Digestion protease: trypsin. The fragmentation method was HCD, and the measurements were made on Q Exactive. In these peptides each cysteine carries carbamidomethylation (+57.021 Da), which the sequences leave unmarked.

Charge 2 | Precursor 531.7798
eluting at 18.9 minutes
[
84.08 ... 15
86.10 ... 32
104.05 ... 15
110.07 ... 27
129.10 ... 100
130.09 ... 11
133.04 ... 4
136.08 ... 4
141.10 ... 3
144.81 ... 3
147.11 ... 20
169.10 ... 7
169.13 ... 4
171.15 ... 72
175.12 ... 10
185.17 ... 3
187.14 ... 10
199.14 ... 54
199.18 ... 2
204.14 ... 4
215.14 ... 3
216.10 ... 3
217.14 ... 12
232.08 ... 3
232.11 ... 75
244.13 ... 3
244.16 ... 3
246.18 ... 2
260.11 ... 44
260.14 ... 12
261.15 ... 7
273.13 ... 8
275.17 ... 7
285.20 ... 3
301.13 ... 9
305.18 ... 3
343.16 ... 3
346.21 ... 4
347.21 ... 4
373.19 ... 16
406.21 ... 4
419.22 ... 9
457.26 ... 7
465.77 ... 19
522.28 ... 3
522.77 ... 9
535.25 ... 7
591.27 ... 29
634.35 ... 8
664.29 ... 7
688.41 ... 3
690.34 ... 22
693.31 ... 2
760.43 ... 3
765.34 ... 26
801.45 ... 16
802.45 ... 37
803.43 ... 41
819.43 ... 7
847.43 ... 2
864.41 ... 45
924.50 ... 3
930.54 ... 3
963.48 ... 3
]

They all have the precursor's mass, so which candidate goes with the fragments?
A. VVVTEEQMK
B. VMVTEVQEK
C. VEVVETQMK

VVVTEEQMK, option A. In terms of matched b and y ions, the counts are 8 for A, 2 for B and 3 for C.

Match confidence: 99%
Fragment assignments: immonium K-NH3 84.08 | immonium M 104.05 | y1-H2O 129.10 | y1-NH3 130.09 | y1 147.11 | a2 171.15 | b2 199.14 | y2-H2O 260.14 | y3 406.21 | precursor-H2O++ 522.77 | y4 535.25 | y5 664.29 | y6 765.34 | y7 864.41 | y8 963.48